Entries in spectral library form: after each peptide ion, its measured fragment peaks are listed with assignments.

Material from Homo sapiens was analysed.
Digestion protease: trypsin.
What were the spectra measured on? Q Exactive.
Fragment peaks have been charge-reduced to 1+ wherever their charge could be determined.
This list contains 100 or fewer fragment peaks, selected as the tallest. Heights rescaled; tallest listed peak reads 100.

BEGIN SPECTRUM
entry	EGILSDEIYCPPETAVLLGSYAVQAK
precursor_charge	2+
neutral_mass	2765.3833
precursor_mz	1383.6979
m/z 1643.888: 100 <y16>,
m/z 1909.948: 25 <y18>,
m/z 1746.897: 25 <y17>,
m/z 823.431: 11 <y8>,
m/z 744.336: 10 <b7>,
m/z 1123.488: 9 <b10>,
m/z 726.326: 7 <b7-H2O>,
m/z 668.319: 7,
m/z 1546.838: 7 <y15>,
m/z 936.510: 6 <y9>,
m/z 1573.687: 6,
m/z 2080.843: 6,
m/z 857.420: 6 <b8>,
m/z 322.185: 6,
m/z 1049.596: 6 <y10>,
m/z 1911.919: 5,
m/z 1736.742: 5,
m/z 1748.892: 5,
m/z 1020.476: 5 <b9>,
m/z 445.189: 5 <LSDE internal>,
m/z 324.189: 4,
m/z 839.407: 4 <b8-H2O>,
m/z 1105.487: 4 <b10-H2O>,
m/z 300.153: 4 <b3>,
m/z 1010.411: 4,
m/z 1572.662: 4,
m/z 2023.053: 3 <y19>,
m/z 2024.024: 3,
m/z 595.308: 3 <PPETAV internal>,
m/z 346.204: 3 <y3>,
m/z 332.105: 3 <SDE internal>,
m/z 395.226: 3 <b4-H2O>,
m/z 244.090: 3,
m/z 1966.816: 3,
m/z 829.425: 3 <a8>,
m/z 516.315: 3 <y5>,
m/z 1298.688: 3,
m/z 1439.784: 2,
m/z 615.295: 2 <b6>,
m/z 1838.802: 2,
m/z 2181.898: 2,
m/z 1219.698: 2 <y12>,
m/z 995.424: 2,
m/z 1836.779: 2,
m/z 597.286: 2 <b6-H2O>,
m/z 1148.665: 2 <y11>,
m/z 716.344: 2 <a7>,
m/z 453.231: 2,
m/z 175.118: 2,
m/z 821.472: 2,
m/z 907.395: 2,
m/z 2153.069: 2,
m/z 1735.729: 2,
m/z 482.259: 2 <b5-H2O>,
m/z 229.117: 2,
m/z 558.276: 2,
m/z 708.392: 2,
m/z 679.373: 2 <y6>,
m/z 216.096: 2,
m/z 226.080: 2,
m/z 2355.109: 2,
m/z 187.070: 1 <b2>,
m/z 1142.618: 1,
m/z 413.236: 1 <b4>,
m/z 812.399: 1,
m/z 296.195: 1,
m/z 698.317: 1,
m/z 2267.078: 1 <y21>,
m/z 445.275: 1 <y4>,
m/z 1002.469: 1 <b9-H2O>,
m/z 460.161: 1,
m/z 579.273: 1,
m/z 1199.655: 1,
m/z 631.252: 1
END SPECTRUM
Confidence: confident, 99%